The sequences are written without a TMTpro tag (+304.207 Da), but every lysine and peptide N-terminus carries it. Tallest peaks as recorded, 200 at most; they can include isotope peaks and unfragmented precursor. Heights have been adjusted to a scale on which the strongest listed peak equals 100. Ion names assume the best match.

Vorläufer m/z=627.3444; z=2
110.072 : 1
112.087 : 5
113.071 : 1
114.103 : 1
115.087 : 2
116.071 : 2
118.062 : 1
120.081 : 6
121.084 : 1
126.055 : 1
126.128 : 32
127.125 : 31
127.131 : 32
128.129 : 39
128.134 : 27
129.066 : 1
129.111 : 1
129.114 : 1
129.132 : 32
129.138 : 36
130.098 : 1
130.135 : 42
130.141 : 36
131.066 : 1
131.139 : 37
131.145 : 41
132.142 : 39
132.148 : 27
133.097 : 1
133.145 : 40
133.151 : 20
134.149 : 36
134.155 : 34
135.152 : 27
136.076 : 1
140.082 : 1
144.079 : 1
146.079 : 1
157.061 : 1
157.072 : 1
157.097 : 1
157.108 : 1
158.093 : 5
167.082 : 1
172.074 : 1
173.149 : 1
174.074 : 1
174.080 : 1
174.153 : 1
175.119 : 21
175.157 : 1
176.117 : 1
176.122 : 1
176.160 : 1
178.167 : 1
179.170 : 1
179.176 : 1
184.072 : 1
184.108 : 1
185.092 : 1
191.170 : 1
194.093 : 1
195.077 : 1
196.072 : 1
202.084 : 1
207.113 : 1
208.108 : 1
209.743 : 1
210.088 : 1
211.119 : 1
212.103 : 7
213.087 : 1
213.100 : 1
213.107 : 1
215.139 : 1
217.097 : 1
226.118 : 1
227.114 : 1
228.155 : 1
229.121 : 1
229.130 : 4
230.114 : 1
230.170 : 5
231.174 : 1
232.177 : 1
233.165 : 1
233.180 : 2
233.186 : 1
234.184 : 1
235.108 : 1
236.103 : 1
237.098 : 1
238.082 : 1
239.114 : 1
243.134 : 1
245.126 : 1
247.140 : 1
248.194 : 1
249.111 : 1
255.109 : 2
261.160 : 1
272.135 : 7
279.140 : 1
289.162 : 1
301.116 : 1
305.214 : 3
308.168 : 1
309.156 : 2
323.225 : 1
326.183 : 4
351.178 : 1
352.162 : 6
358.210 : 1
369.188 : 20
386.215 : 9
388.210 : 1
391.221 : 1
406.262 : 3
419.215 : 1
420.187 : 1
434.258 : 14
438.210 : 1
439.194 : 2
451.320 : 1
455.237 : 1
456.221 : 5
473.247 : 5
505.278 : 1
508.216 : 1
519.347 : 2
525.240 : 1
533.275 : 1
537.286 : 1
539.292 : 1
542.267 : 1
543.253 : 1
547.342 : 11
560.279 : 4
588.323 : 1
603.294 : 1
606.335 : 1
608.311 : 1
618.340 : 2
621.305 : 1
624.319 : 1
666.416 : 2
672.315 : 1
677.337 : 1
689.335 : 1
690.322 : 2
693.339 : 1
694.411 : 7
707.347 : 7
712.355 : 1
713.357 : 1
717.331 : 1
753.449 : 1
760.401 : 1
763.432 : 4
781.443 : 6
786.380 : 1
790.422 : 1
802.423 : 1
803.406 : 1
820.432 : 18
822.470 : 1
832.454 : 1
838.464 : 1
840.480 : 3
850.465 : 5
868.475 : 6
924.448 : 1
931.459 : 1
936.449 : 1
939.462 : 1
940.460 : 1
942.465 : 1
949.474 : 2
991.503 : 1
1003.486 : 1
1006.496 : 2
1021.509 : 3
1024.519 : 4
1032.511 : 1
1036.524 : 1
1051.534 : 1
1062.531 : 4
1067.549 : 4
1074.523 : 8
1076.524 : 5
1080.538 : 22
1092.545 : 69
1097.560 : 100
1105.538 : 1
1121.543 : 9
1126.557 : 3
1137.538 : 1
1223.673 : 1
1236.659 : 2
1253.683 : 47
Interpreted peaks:
mz,ion
175.119,y(1) +R
289.162,y(2) +N
386.215,y(3) +P
473.247,y(4) +S
560.279,y(5) +S
707.347,y(6) +F
820.432,y(7) +I
434.258,b(1) +E
547.342,b(2) +I
694.411,b(3) +F
781.443,b(4) +S
868.475,b(5) +S
157.108,y(1)-H2O
158.093,y(1)-NH3
272.135,y(2)-NH3
369.188,y(3)-NH3
455.237,y(4)-H2O
456.221,y(4)-NH3
542.267,y(5)-H2O
543.253,y(5)-NH3
689.335,y(6)-H2O
690.322,y(6)-NH3
802.423,y(7)-H2O
803.406,y(7)-NH3
763.432,b(4)-H2O
850.465,b(5)-H2O
406.262,a(1)
519.347,a(2)
666.416,a(3)
753.449,a(4)
840.480,a(5)
618.340,parent-H2O^2+
1253.683,parent
112.087,imm R-NH3
120.081,imm F
129.114,imm R
305.214,cleaved tag
126.128,reporter ion
127.125,reporter ion
127.131,reporter ion
128.129,reporter ion
128.134,reporter ion
129.132,reporter ion
129.138,reporter ion
130.135,reporter ion
130.141,reporter ion
131.139,reporter ion
131.145,reporter ion
132.142,reporter ion
132.148,reporter ion
133.145,reporter ion
133.151,reporter ion
134.149,reporter ion
134.155,reporter ion
135.152,reporter ion
121.084,imm F M+1
176.122,y(1) M+1
Possible identities:
1) EIFSSPNR	very high, 99%
Modified residues: only the fixed ones | Chemical formula: C49[13C]7H89N13[15N]2O17 | Calculated mass: 1252.6736 Da | Error: +0.5 ppm | Bonds covered: 7 of 7 | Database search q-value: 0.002 | Protein match: Myomesin-3 (MYOM3, Q5VTT5) | Location: 1045-1052 | Observed mass: 1252.674 Da | Order taken from the database: none

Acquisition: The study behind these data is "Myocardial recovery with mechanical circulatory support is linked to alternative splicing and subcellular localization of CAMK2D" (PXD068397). The origin of the sample is Homo sapiens. Peptides were generated by digestion with trypsin. Spectra from Q Exactive HF-X. Fragments with a clear isotope pattern were recalculated as singly charged ions.